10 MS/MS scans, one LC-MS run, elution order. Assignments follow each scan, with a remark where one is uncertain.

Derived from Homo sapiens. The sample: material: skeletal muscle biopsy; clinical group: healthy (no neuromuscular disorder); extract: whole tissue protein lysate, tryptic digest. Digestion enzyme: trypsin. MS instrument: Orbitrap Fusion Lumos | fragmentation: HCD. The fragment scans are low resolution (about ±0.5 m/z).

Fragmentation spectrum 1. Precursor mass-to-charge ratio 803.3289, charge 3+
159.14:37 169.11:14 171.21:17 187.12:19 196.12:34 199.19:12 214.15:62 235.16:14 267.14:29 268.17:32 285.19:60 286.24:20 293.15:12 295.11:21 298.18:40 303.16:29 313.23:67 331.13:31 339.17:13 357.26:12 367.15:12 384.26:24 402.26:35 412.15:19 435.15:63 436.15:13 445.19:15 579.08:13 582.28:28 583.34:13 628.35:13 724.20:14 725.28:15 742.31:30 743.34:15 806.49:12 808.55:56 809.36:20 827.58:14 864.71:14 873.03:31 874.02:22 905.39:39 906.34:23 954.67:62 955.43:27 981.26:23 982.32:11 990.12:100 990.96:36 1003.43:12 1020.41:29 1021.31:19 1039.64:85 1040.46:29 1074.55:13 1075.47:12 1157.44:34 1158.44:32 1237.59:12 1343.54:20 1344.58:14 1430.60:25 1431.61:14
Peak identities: {"imm(W)": 159.14, "b3-H2O": 214.15, "y2": 298.18, "a4": 303.16, "b4-H2O": 313.23, "b4": 331.13, "a5": 402.26, "y3": 435.15, "y3 isotope": 436.15, "y4": 582.28, "y4 isotope": 583.34, "y5-H2O": 724.20, "y5-NH3": 725.28, "y5": 742.31, "y5 isotope": 743.34, "y12^2": 808.55, "y13^2": 873.03, "y6": 905.39, "y6 isotope": 906.34, "y14^2": 954.67, "y15^2": 990.12, "y7-NH3": 1003.43, "y7": 1020.41, "y7 isotope": 1021.31, "y16^2": 1039.64, "y8": 1157.44, "y9": 1343.54, "y9 isotope": 1344.58, "y10": 1430.60, "y10 isotope": 1431.61}
Likeliest peptide: GSSVVAYEGQSWHDYC[+57.0215]FHC[+47.9847]K [very likely, 90%]

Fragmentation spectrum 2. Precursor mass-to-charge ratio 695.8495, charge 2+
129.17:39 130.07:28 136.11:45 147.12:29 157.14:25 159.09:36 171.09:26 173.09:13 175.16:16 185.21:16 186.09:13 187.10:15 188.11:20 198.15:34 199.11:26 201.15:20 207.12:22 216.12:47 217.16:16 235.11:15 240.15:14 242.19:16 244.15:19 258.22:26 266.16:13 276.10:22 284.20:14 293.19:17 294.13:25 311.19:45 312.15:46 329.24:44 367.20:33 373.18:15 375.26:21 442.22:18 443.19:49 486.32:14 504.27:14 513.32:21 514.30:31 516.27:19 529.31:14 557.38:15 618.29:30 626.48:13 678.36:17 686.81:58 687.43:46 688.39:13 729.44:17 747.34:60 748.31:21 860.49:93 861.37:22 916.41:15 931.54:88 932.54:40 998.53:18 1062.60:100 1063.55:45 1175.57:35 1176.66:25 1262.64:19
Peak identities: {"y1-H2O": 129.17, "y1": 147.12, "a2": 188.11, "b2-H2O": 198.15, "b2": 216.12, "y2-H2O": 258.22, "y2": 276.10, "b3-H2O": 311.19, "b3-NH3": 312.15, "b3": 329.24, "y3": 375.26, "b4-H2O": 442.22, "b4-NH3": 443.19, "y4-H2O": 486.32, "y4": 504.27, "b5-H2O": 513.32, "b5-NH3": 514.30, "y5": 618.29, "precursor-H2O^2": 686.81, "y6": 747.34, "y6 isotope": 748.31, "y7": 860.49, "y7 isotope": 861.37, "y8": 931.54, "y8 isotope": 932.54, "b9-H2O": 998.53, "y9": 1062.60, "y9 isotope": 1063.55, "y10": 1175.57, "y10 isotope": 1176.66, "y11": 1262.64}
Likeliest peptide: QSIMAIQ[+0.9840]NEVEK [likely, 80%]; else QSIMAIQN[+0.9840]EVEK [long shot, 15%]
Localization is not certain.

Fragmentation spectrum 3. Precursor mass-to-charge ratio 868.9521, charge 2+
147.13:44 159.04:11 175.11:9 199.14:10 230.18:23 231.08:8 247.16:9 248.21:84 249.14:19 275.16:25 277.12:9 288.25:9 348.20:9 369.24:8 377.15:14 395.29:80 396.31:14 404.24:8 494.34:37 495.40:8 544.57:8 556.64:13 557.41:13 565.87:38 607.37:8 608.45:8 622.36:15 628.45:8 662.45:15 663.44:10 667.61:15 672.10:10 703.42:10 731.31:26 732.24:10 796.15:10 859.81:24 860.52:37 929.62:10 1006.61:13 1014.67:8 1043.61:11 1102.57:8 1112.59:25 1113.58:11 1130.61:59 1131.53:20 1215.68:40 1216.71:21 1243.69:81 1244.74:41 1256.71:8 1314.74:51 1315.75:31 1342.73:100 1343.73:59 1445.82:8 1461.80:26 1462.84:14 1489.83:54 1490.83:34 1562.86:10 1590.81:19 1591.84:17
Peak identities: {"y1": 147.13, "y2-H2O": 230.18, "a2": 247.16, "y2": 248.21, "b2": 275.16, "y3": 395.29, "y3 isotope": 396.31, "b3": 404.24, "y4": 494.34, "y4 isotope": 495.40, "b10^2": 565.87, "y5": 607.37, "b11^2": 622.36, "y12^2": 667.61, "b12^2": 672.10, "a6": 703.42, "b6": 731.31, "b6 isotope": 732.24, "b14^2": 796.15, "precursor-H2O^2": 859.81, "b8": 929.62, "y9": 1006.61, "b9": 1043.61, "a10": 1102.57, "b10-H2O": 1112.59, "b10": 1130.61, "b10 isotope": 1131.53, "b11": 1243.69, "b11 isotope": 1244.74, "b12": 1342.73, "b12 isotope": 1343.73, "y13-NH3": 1445.82, "a13": 1461.80, "y13": 1462.84, "b13": 1489.83, "b13 isotope": 1490.83, "a14": 1562.86, "b14": 1590.81}
Likeliest peptide: [+27.9949]-VFEGNRPTNSIVFTK [likely, 75%]; else other [long shot, 25%]

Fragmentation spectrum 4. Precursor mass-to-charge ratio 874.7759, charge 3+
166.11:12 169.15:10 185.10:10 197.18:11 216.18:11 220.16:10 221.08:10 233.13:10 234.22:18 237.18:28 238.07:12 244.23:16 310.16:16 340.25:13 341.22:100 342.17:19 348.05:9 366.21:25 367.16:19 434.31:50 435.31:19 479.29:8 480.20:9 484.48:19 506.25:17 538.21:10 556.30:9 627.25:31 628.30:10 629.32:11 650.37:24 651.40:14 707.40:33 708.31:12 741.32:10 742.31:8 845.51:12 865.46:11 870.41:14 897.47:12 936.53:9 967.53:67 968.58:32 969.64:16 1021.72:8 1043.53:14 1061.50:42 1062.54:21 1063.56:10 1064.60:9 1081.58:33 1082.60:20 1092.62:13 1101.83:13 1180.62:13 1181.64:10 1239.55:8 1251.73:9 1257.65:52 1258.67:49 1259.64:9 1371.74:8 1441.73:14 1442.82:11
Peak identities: {"b2": 221.08, "y2": 244.23, "y3": 341.22, "y9^2": 484.48, "b5": 506.25, "b12^2": 629.32, "y6": 650.37, "y7": 707.40, "y7 isotope": 708.31, "b8 or y16^2": 845.51, "y8": 870.41, "y9": 967.53, "y9 isotope": 968.58, "b10-H2O": 1043.53, "b10": 1061.50, "b10 isotope": 1062.54, "y10": 1081.58, "y10 isotope": 1082.60, "y11": 1180.62, "y11 isotope": 1181.64, "y12": 1251.73, "b12": 1257.65, "b12 isotope": 1258.67, "b14": 1441.73, "b14 isotope": 1442.82}
Likeliest peptide: YGVGEPLESEPVLAVNPYGPPDPPK picked at isotope +1 [very likely, 90%]

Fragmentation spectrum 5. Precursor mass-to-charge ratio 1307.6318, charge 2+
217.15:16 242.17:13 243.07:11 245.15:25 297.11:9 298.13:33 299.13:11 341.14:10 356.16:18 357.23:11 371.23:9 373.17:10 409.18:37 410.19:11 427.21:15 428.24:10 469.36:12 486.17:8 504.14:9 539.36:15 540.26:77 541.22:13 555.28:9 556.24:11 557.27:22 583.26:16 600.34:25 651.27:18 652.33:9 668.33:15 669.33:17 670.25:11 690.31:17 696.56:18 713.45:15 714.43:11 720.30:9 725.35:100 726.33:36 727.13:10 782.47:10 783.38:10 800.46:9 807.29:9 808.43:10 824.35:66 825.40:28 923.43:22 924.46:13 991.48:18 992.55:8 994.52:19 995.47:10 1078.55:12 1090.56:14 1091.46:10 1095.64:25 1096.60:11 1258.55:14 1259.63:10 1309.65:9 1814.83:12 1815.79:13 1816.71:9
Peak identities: {"a2": 217.15, "b2": 245.15, "y2": 298.13, "y3-H2O": 409.18, "y3": 427.21, "b4-NH3": 469.36, "b4": 486.17, "y4": 540.26, "y4 isotope": 541.22, "b5-NH3": 583.26, "b5": 600.34, "y5-NH3": 651.27, "y5-NH3 isotope": 652.33, "y5": 668.33, "b6": 713.45, "y6": 725.35, "y6 isotope": 726.33, "b7-H2O": 782.47, "b7-NH3": 783.38, "b7": 800.46, "y7": 824.35, "y7 isotope": 825.40, "y8": 923.43, "y8 isotope": 924.46, "y9": 994.52, "y9 isotope": 995.47, "y10-NH3": 1078.55, "y10": 1095.64, "y10 isotope": 1096.60, "y11": 1258.55, "y11 isotope": 1259.63, "y17": 1814.83, "y17 isotope": 1815.79}
Likeliest peptide: LMLQNISPSDAGEYTAVVGQLEC[+47.9847]K [very likely, 90%]

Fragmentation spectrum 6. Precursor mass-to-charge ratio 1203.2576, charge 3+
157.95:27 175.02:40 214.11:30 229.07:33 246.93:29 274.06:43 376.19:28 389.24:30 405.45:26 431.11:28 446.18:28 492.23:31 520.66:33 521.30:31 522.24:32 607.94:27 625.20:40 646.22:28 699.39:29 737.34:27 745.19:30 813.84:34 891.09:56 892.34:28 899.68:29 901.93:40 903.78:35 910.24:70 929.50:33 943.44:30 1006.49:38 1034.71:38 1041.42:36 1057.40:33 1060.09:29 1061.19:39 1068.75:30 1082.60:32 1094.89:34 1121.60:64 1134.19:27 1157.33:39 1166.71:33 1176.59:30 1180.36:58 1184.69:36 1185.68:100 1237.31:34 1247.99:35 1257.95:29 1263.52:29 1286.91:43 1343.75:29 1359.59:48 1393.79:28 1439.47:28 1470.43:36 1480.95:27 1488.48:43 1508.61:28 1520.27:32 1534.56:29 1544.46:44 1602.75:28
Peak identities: {"b4": 405.45, "y8^2": 446.18, "y5": 521.30, "b17^2": 892.34, "y9": 1006.49, "y18^2": 1061.19, "b29^3": 1082.60, "y10": 1121.60, "y22^2": 1237.31, "y23^2": 1286.91, "y27^2": 1544.46}
Likeliest peptide: GSFIDLEC[+57.0215]IVAGSHPISIQWFKDDQEISASEK picked at isotope +1 [very likely, 85%]; else other [long shot, 15%]

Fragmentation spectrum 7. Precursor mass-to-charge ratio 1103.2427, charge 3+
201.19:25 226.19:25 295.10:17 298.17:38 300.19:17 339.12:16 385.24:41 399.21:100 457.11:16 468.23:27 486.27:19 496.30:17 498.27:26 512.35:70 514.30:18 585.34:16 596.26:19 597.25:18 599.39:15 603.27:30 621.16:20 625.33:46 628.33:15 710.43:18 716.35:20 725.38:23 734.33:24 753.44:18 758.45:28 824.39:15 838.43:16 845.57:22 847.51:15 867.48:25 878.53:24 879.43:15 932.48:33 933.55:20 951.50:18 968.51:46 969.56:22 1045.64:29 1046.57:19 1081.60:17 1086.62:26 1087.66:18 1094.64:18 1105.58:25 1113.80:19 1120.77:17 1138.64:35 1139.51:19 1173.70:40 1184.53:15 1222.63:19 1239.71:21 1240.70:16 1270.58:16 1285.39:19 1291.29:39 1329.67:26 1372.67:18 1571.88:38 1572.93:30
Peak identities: {"b2": 201.19, "y2": 298.17, "y3": 399.21, "y4": 512.35, "b6-H2O": 603.27, "y5": 625.33, "b7-H2O": 716.35, "b7": 734.33, "y6": 753.44, "b8": 847.51, "y7": 867.48, "y8-NH3": 951.50, "y8": 968.51, "y8 isotope": 969.56, "y9": 1081.60, "b10-H2O": 1086.62, "y10": 1138.64, "y10 isotope": 1139.51, "a11": 1173.70, "y11": 1239.71, "y11 isotope": 1240.70, "b12": 1329.67, "b14": 1571.88, "b14 isotope": 1572.93}
Likeliest peptide: EAFSSVIIKEPQIEPTADLTGITNQLITC[+47.9847]K [very likely, 90%]

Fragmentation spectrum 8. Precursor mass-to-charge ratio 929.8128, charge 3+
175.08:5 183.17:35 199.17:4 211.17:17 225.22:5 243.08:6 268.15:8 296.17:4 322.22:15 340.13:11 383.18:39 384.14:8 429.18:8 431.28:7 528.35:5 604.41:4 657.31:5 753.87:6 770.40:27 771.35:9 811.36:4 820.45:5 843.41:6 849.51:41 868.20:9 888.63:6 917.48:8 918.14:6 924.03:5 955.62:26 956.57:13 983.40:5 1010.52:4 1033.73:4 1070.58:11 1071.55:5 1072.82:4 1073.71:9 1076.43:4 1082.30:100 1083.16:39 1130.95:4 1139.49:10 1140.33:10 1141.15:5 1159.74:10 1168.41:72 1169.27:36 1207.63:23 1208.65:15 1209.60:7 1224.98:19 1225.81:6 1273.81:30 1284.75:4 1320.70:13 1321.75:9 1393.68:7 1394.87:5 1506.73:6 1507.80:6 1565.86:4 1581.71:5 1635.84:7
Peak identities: {"y1": 175.08, "b2-H2O": 225.22, "b2": 243.08, "b3-H2O": 322.22, "b3": 340.13, "y4": 431.28, "y11^2": 604.41, "y13^2": 753.87, "y7": 770.40, "y7 isotope": 771.35, "y23^3": 849.51, "y15^2": 868.20, "precursor-H2O^3": 924.03, "y9": 955.62, "y9 isotope": 956.57, "y18^2": 1033.73, "y10": 1070.58, "y10 isotope": 1071.55, "y19^2": 1082.30, "y20^2": 1139.49, "y21^2": 1168.41, "y11": 1207.63, "y11 isotope": 1208.65, "y22^2": 1224.98, "y12": 1320.70, "y12 isotope": 1321.75, "y13": 1506.73, "y13 isotope": 1507.80, "y14": 1635.84}
Likeliest peptide: [+27.9949]-LTPIGDPTMVVEWLHDGKPLEAANR [very likely, 85%]; else other [long shot, 15%]

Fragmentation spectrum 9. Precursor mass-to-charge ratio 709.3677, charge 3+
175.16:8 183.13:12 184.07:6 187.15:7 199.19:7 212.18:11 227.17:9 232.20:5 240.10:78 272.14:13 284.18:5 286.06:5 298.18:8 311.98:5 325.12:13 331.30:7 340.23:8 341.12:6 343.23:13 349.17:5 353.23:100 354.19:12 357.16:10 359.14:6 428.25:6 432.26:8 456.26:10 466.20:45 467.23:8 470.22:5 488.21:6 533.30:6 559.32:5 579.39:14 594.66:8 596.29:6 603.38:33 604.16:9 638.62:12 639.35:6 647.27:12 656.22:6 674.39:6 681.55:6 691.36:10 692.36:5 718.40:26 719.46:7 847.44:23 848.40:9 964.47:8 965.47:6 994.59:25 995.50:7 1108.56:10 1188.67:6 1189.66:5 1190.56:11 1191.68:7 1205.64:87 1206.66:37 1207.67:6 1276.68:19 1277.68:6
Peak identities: {"y1": 175.16, "b2": 183.13, "a3": 212.18, "y2": 232.20, "b3": 240.10, "a4": 325.12, "y3": 331.30, "b4": 353.23, "b4 isotope": 354.19, "y4": 432.26, "b5": 466.20, "b5 isotope": 467.23, "y5": 533.30, "b6": 579.39, "y11^2": 603.38, "y12^2": 638.62, "y6": 647.27, "y7": 718.40, "y7 isotope": 719.46, "y8": 847.44, "y8 isotope": 848.40, "y9": 994.59, "y9 isotope": 995.50, "y10": 1108.56, "y11": 1205.64, "y11 isotope": 1206.66, "y12": 1276.68, "y12 isotope": 1277.68}
Likeliest peptide: [+27.9949]-PGGLLLGDVAPNFEANTTVGR [very likely, 90%]

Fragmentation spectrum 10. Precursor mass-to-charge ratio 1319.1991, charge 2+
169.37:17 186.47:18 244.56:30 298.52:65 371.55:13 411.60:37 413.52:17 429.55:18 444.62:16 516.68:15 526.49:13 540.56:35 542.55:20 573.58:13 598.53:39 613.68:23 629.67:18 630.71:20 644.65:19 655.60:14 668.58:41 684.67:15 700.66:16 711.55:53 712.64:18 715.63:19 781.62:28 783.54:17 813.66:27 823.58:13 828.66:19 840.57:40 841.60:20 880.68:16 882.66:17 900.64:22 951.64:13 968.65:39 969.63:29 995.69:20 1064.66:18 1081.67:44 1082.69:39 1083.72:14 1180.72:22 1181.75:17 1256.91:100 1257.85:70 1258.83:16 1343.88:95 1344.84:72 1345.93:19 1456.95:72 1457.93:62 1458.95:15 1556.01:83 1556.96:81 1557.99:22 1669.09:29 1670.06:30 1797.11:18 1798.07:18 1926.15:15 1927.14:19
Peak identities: {"b2-NH3": 169.37, "y4": 444.62, "y5": 573.58, "b6": 598.53, "y6": 644.65, "b7": 711.55, "b7 isotope": 712.64, "y7": 715.63, "b8-NH3": 823.58, "y8": 828.66, "b8": 840.57, "b8 isotope": 841.60, "b9-H2O": 951.64, "b9": 969.63, "b10-H2O": 1064.66, "b11": 1181.75, "y12": 1256.91, "y12 isotope": 1257.85, "y13": 1343.88, "y13 isotope": 1344.84, "y14": 1456.95, "y14 isotope": 1457.93, "y15": 1556.01, "y15 isotope": 1556.96, "y16": 1669.09, "y16 isotope": 1670.06, "y18": 1927.14}
Likeliest peptide: NADPAELEQ[+0.9840]IVLSPAFILAAESLPK [toss-up, 40%]; else NADPAELEQIVLSPAFILAAESLPK picked at isotope +1 [long shot, 35%]; else other [long shot, 25%]
The 1 Da shift has two readings: isotope or deamidation.